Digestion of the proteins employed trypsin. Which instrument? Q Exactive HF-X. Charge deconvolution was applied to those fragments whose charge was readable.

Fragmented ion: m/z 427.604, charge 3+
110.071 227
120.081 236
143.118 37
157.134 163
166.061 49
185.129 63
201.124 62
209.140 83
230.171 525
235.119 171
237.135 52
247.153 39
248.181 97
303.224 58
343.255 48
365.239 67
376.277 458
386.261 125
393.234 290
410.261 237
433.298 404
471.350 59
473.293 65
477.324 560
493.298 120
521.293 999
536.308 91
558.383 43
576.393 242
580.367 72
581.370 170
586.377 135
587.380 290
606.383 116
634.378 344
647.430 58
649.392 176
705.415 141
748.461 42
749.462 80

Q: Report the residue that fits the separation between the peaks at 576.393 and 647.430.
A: It works out to 71.037, which fits alanine (A) (residue mass 71.037).

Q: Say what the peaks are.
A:
- y1 +K[+229.1629], 376.277
- y2 +T, 477.324
- y3 +V, 576.393
- y4 +A, 647.430
- b1 +[+229.1629]-Y, 393.234
- b2 +Q, 521.293
- b3 +I, 634.378
- b4 +A, 705.415
- y3-H2O, 558.383
- a1, 365.239
- a2, 493.298
- a3, 606.383
- int(IA-CO), 157.134
- int(IA), 185.129
- int(VT), 201.124
- intact tag, 230.171

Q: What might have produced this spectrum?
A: [+229.1629]-YQIAVTK[+229.1629] (90%) / [+229.1629]-YQLAVTK[+229.1629] (5%)
Leucine and isoleucine cannot be told apart here.